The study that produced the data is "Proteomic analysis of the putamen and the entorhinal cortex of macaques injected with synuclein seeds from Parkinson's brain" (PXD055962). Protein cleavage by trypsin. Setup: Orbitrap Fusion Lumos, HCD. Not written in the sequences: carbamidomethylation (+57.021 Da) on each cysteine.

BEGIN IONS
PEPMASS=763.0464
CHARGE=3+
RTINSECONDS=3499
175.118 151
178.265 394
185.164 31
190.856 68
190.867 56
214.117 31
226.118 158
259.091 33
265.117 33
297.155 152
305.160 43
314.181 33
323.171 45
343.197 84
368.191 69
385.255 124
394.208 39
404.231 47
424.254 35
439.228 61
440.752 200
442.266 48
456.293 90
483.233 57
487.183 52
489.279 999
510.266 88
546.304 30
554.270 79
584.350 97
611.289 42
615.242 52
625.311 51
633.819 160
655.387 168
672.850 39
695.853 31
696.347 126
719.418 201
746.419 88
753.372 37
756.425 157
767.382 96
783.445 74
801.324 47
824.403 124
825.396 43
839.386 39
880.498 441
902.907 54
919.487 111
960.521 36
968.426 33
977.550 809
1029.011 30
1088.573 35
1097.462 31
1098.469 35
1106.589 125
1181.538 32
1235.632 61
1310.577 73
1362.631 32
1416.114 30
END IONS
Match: AAAPQAWAGPMEEPPQAQAPLR [99%]
Chemical formula: C101H155N29O30S; Share of listed intensity explained: 68%; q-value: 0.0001; Observed mass: 2286.117 Da; Order taken from the database: P4-Q5, P10-M11, P20-L21
Explained peaks: {"175.118": "y1", "214.117": "b3", "226.118": "internal PQ", "259.091": "internal EE", "297.155": "internal APQ", "323.171": "internal PPQ", "368.191": "internal AAPQ", "385.255": "y3", "394.208": "internal PPQA", "439.228": "b5", "440.752": "y8^2", "456.293": "y4", "483.233": "internal PQAW", "487.183": "internal PMEE", "489.279": "y9^2", "510.266": "b6", "554.270": "internal PQAWA", "584.350": "y5", "611.289": "internal PQAWAG", "655.387": "y6", "696.347": "b7", "767.382": "b8", "783.445": "y7", "824.403": "b9", "880.498": "y8", "960.521": "y9-17", "977.550": "y9", "1088.573": "y10-18", "1106.589": "y10", "1181.538": "b12", "1235.632": "y11", "1310.577": "b13"}